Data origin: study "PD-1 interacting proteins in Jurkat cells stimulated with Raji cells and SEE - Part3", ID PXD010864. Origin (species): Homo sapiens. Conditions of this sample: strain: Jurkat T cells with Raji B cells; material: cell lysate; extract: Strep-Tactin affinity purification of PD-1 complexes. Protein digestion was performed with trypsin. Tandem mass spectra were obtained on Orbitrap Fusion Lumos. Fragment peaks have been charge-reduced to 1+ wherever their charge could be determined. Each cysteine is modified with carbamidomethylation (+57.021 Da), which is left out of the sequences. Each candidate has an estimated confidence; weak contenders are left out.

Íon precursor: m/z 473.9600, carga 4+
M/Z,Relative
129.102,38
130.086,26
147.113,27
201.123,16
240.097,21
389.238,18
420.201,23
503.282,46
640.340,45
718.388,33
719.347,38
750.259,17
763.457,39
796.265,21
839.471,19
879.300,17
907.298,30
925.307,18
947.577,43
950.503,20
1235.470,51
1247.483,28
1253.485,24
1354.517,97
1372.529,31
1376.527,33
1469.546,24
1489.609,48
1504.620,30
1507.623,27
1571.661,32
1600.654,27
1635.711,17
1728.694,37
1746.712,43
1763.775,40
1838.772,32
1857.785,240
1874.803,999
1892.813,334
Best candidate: EQLEEEEEAKHNLEK with a calcium ion in place of two protons (+37.947 Da); the site is not settled - fairly confident
Protein: Myosin-9 (MYH9, P35579)
Location: 1343-1357
Taxon: Homo sapiens
What each peak is: 129.102 (y1-18), 130.086 (y1-17), 147.113 (y1), 240.097 (b2-18), 389.238 (y3), 503.282 (y4), 640.340 (y5), 796.265 (b6), 839.471 (y7), 907.298 (b7-18), 925.307 (b7), 950.503 (y8-18), 1235.470 (b10-18), 1253.485 (b10), 1372.529 (b11-18), 1504.620 (y12-18), 1600.654 (b13-17), 1635.711 (y13), 1728.694 (b14-18), 1746.712 (b14), 1763.775 (y14), 1892.813 (prec)